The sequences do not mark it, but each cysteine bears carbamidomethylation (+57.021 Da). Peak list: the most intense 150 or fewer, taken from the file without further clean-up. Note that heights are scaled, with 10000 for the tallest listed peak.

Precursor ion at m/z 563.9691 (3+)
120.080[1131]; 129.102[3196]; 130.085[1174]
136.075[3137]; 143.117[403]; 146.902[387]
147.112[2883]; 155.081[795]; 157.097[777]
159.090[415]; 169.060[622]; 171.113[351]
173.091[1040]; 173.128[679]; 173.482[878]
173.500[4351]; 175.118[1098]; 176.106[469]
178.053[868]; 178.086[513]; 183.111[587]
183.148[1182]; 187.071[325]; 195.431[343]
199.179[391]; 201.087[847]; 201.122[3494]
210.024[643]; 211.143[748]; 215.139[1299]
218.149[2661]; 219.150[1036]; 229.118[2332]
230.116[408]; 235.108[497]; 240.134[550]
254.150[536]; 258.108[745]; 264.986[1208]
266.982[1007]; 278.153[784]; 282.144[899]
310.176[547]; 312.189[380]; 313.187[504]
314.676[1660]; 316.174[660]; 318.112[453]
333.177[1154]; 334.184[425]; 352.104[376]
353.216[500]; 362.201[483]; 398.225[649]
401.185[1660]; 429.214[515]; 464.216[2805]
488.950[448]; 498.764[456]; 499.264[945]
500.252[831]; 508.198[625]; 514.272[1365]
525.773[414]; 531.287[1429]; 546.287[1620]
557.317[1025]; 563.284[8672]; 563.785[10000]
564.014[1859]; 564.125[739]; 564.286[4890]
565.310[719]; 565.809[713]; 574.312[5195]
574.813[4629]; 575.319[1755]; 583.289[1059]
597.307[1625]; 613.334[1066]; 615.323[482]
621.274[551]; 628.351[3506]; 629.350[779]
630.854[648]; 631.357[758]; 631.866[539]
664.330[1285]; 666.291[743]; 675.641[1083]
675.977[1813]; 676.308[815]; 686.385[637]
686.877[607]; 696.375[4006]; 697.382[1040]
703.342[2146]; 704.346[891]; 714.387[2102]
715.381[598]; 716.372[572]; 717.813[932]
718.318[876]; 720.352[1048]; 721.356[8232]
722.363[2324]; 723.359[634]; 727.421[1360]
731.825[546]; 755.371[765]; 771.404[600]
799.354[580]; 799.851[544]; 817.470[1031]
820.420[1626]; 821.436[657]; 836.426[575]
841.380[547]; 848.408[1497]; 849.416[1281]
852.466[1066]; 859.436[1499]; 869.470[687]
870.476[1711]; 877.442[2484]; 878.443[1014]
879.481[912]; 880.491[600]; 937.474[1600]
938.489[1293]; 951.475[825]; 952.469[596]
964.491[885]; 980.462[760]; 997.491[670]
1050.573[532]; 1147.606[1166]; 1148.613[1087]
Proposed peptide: VPTMALTVGVGTVMDAK, probability 98%
Precursor mass error: +0.8 ppm
Explained intensity: 31%
Backbone bonds with an ion: 13 of 16
Protein match: Glucosamine-6-phosphate deaminase 1 (Gnpda1, O88958)
Protein positions: 181-197
Order taken from the database: V1-M4
Labelled peaks: 147.112 [y1] | 218.149 [y2] | 333.177 [y3] | 464.216 [y4] | 282.144 [y5++] | 664.330 [y6] | 721.356 [y7] | 820.420 [y8] | 877.442 [y9] | 429.214 [b4] | 500.252 [b5] | 613.334 [b6] | 714.387 [b7] | 870.476 [b9] | 129.102 [y1-H2O] | 130.085 [y1-NH3] | 201.122 [y2-NH3] | 703.342 [y7-H2O] | 859.436 [y9-H2O] | 696.375 [b7-H2O] | 852.466 [b9-H2O] | 686.385 [a7] | 313.187 [int VGVG] | 318.112 [int MDA] | 401.185 [int PTMA] | 219.150 [y2 isotope] | 697.382 [b7-H2O isotope] | 704.346 [y7-H2O isotope] | 722.363 [y7 isotope] | 723.359 [y7 2nd isotope] | 878.443 [y9 isotope]

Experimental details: The origin of the sample is Mus musculus. The proteins were cleaved with trypsin. The fragmentation method was HCD, and the measurements were made on Orbitrap Fusion Lumos.